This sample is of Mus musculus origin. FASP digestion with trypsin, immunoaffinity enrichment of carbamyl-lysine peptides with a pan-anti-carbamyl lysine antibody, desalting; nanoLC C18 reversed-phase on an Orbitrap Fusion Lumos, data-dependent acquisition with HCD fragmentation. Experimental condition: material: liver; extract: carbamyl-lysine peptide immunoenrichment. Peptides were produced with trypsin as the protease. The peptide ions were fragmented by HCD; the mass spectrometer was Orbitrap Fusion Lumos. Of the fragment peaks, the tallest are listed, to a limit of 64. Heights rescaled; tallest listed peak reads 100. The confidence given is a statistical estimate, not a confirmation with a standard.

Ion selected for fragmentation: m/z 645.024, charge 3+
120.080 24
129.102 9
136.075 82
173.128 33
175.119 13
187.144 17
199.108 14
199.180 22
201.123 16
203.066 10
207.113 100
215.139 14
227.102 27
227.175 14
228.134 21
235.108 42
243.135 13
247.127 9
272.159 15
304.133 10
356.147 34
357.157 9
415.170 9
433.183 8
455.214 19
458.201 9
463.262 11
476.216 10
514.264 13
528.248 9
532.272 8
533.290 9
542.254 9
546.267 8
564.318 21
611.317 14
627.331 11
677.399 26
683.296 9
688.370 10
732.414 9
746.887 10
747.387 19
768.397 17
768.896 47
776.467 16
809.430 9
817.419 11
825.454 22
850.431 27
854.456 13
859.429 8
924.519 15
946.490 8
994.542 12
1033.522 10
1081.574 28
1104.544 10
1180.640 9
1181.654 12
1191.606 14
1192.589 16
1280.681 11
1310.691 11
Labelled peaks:
immonium Y	136.075
y1	175.119
a2	199.180
b2	227.175
y4	533.290
y13 2+	746.887
y6	809.430
y7	946.490
y8	1033.522
y9	1104.544
y10	1191.606
Candidate: ILTISTLSASHYILMNR - 0.99
Theoretical neutral mass: 1932.0503 Da
Matched intensity: 18%
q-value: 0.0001
Protein match: UDP-glucuronosyltransferase 3A1 (Ugt3a1, Q3UP75)
Residues whose order the peaks leave open: T3-I4, S5-L7, Y12-I13, L14-N16